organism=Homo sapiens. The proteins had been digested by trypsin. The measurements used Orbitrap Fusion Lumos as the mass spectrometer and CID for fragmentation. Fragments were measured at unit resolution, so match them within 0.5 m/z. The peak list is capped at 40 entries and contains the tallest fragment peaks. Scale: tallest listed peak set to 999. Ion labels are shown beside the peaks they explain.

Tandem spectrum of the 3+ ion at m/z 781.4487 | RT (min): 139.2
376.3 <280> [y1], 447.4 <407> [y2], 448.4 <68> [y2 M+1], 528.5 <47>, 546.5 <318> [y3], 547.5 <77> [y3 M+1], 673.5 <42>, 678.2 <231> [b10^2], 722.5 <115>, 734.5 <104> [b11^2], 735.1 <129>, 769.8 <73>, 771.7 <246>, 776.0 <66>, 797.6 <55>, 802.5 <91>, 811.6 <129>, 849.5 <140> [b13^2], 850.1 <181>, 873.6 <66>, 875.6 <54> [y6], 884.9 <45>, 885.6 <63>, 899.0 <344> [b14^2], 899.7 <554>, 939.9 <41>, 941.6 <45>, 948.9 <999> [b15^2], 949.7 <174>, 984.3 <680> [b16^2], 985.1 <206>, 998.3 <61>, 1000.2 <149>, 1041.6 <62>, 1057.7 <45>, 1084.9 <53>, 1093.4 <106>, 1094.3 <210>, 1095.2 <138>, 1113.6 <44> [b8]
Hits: {"[TMT6plex]-VQAQLNTEQLLDDVVAK[TMT6plex]": "confident, 99%"}
Mods: a TMT 6/10/11-plex tag on the N-terminus and a TMT 6/10/11-plex tag on K17
Chemical formula: C97[13C]8H178N24[15N]2O33
Monoisotopic mass: 2341.3259 Da
Explained intensity: 54%
Cleavages seen: 7 of 16
Protein: UAP56-interacting factor (FYTTD1, Q96QD9)
Location: 199-215
Taxon: Homo sapiens
Measured neutral mass: 2341.324 Da